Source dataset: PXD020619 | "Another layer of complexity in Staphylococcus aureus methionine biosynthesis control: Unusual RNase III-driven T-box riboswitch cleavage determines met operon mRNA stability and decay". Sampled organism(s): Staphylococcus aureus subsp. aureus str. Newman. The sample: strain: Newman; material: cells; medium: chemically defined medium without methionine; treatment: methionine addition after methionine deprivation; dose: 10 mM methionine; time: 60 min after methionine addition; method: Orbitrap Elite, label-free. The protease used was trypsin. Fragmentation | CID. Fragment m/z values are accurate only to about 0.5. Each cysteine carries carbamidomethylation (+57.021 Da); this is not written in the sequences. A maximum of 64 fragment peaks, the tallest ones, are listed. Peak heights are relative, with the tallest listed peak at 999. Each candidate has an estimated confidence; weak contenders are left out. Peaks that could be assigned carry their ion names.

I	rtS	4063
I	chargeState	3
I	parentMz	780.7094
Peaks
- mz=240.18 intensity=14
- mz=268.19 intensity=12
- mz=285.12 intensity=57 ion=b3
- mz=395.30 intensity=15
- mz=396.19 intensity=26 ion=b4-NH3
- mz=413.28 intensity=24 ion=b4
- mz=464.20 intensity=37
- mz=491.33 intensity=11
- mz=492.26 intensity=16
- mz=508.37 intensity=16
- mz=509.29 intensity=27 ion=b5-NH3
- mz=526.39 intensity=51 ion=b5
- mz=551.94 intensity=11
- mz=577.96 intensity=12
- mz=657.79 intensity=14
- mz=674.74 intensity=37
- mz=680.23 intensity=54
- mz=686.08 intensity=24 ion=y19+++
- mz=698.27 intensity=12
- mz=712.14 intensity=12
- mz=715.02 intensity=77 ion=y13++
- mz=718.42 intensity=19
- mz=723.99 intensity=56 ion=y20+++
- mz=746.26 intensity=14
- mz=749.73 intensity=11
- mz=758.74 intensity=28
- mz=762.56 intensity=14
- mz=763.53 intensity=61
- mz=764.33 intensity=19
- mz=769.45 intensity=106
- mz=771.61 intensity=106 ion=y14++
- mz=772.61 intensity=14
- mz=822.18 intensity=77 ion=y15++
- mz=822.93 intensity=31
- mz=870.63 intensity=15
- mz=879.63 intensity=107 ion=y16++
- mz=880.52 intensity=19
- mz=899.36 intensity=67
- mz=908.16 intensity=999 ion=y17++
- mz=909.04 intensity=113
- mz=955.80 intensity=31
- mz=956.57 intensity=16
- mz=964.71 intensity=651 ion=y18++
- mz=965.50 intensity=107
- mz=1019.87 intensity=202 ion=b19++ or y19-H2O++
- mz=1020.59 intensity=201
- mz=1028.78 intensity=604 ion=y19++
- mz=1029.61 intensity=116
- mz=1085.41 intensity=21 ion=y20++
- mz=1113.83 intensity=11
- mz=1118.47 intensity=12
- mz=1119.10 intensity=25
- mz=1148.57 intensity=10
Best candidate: NGLQLGDTLNCSGAESYKEGVK
ID confidence: confident
Chemical formula: C97H158N28O37S | Monoisotopic mass: 2339.1063 Da | Explained intensity: 70% | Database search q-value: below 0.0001 | Protein match: Catabolite control protein A (ccpA, P67655) | Species: Staphylococcus aureus | Observed mass: 2339.106 Da | Stretches of unproven order: N1-G2, N10-K22